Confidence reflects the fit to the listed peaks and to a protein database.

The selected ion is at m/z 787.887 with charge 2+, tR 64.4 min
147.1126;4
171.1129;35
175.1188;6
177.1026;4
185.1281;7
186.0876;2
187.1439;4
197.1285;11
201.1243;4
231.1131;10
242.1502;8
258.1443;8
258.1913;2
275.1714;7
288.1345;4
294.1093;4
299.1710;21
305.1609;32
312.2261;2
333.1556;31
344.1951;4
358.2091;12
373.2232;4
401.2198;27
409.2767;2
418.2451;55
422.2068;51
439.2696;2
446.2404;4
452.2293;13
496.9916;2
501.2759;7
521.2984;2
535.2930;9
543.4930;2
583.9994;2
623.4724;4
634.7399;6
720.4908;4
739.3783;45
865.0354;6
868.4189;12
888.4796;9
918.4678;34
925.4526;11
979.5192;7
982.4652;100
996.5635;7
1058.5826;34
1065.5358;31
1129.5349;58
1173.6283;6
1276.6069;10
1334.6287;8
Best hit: IGAGFFGGEGFIM(+15.99)QK (near certain)
Molecular formula: C73H107N17O20S; Theoretical neutral mass: 1573.7599 Da; Cleavages seen: 12 of 14; Precursor neutral mass: 1573.759 Da; Order taken from the database: I1-G2, G10-F11
Explained peaks:
147.1126,y1
275.1714,y2
422.2068,y3
535.2930,y4
739.3783,y6
868.4189,y7
925.4526,y8
982.4652,y9
1129.5349,y10
1276.6069,y11
171.1129,b2
242.1502,b3
299.1710,b4
446.2404,b5
258.1443,y2-NH3
358.2091,y3-CH4SO
918.4678,y9-CH4SO
1065.5358,y10-CH4SO
418.2451,a5
186.0876,internal-GAG
333.1556,internal-GAGF

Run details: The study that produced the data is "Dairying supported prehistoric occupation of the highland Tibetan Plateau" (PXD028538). Calculus demineralized in EDTA, SP3 protocol (GuHCl, TCEP, CAA, magnetic beads), trypsin digestion, C18 StageTip desalting; nanoACQUITY C18 HSS T3 nanoLC, Q Exactive DDA top-12 HCD, positive mode. Recorded for this sample: extract: SP3 protein extraction, tryptic peptides. Enzymatic digestion was performed using trypsin. Note that the instrument was Q Exactive.